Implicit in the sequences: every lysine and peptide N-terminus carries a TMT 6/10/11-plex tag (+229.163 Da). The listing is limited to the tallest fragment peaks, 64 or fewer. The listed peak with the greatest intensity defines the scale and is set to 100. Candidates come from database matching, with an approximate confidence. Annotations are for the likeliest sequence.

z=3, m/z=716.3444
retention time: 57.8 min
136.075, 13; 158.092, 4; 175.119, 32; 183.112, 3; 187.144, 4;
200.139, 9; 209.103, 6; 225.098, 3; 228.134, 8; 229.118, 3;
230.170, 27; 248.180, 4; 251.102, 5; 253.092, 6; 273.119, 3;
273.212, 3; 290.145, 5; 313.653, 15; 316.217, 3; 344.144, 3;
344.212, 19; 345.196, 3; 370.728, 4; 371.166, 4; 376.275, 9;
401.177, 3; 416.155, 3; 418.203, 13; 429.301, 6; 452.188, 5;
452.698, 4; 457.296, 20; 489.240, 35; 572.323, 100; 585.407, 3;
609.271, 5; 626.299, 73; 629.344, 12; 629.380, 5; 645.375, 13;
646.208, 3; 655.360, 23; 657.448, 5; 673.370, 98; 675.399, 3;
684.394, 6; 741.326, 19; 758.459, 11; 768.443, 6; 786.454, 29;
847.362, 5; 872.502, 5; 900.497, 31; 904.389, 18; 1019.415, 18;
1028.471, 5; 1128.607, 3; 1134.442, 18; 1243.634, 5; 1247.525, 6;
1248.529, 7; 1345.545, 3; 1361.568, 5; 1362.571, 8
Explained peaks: 136.075 = imm. Y, 158.092 = y1-NH3, 175.119 = y1, 200.139 = IN-CO internal, 209.103 = HA internal, 225.098 = DH-CO internal, 228.134 = IN internal, 229.118 = LD internal, 230.170 = cleaved tag, 253.092 = DH internal, 273.119 = y2-NH3, 290.145 = y2, 313.653 = y5++, 316.217 = a1, 344.144 = LDD internal, 344.212 = b1, 371.166 = y6++, 401.177 = y3-NH3, 416.155 = YDH internal, 418.203 = y3, 429.301 = a2, 452.188 = DHAQ internal, 452.698 = y7++, 457.296 = b2, 489.240 = y4, 572.323 = b3, 609.271 = y5-NH3, 626.299 = y5, 645.375 = a4, 655.360 = b4-H2O, 673.370 = b4, 741.326 = y6, 758.459 = a5, 768.443 = b5-H2O, 786.454 = b5, 872.502 = a6, 900.497 = b6, 904.389 = y7, 1019.415 = y8, 1128.607 = b8, 1134.442 = y9, 1243.634 = b9, 1247.525 = y10, 1248.529 = y10 isotope, 1361.568 = y11, 1362.571 = y11 isotope
Proposed peptide: NLDTINLDDYDHAQDR, firm
Theoretical neutral mass: 2146.0130 Da
Precursor mass error: -0.7 ppm
Bonds covered: 15 of 15
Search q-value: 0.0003
Precursor neutral mass: 2146.011 Da
Residues whose order the peaks leave open: none

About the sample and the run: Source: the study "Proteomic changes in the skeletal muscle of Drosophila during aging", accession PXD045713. Organism: Drosophila melanogaster. Sample conditions: run type: fraction series; strain: w1118; material: thorax (skeletal muscle), male; mixed conditions: age 1 week and 8 weeks; fraction: 4. The proteins were cleaved with trypsin. Recorded with HCD fragmentation (instrument: Orbitrap Fusion).